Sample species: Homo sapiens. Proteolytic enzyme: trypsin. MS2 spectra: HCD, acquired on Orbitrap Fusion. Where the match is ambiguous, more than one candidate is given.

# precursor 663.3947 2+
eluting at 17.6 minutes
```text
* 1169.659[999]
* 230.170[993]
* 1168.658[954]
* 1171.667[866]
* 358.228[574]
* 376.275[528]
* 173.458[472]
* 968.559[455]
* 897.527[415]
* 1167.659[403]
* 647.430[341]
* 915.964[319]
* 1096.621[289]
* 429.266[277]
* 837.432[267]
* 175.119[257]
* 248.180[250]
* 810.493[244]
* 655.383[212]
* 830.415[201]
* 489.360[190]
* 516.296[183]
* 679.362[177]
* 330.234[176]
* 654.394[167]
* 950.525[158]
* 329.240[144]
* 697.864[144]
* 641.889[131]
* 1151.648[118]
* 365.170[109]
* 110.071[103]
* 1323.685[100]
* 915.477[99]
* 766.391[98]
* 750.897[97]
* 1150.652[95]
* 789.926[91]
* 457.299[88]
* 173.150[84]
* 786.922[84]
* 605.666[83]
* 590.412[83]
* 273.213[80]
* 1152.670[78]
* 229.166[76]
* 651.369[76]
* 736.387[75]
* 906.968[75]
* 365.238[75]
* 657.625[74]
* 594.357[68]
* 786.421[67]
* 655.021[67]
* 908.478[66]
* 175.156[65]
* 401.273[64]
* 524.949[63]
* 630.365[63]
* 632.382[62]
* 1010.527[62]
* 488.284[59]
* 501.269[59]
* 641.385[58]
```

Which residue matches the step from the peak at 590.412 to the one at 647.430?
The gap equals 57.018 and corresponds to glycine (G), which has a residue mass of 57.021.

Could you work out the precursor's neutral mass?
Take the m/z, subtract 1.00728, multiply what remains by 2, and you get 1324.775 Da.

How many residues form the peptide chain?
Length: 8 residues.

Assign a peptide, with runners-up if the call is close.
(tmt)-QASYGTIK(tmt)
How sure: firm

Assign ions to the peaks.
ion	m/z
y_1	376.275
y_2	489.360
y_3	590.412
y_4	647.430
y_5	810.493
y_6	897.527
y_7	968.559
b_1	358.228
b_2	429.266
b_3	516.296
b_4	679.362
b_5	736.387
b_6	837.432
b_7	950.525
a_1	330.234
a_2	401.273
a_4	651.369
prec-H2O^2	654.394
tag ion	230.170

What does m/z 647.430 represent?
At m/z 647.430 the ion is y_4, which denotes the last 4 residues (GTIK), charge 1+.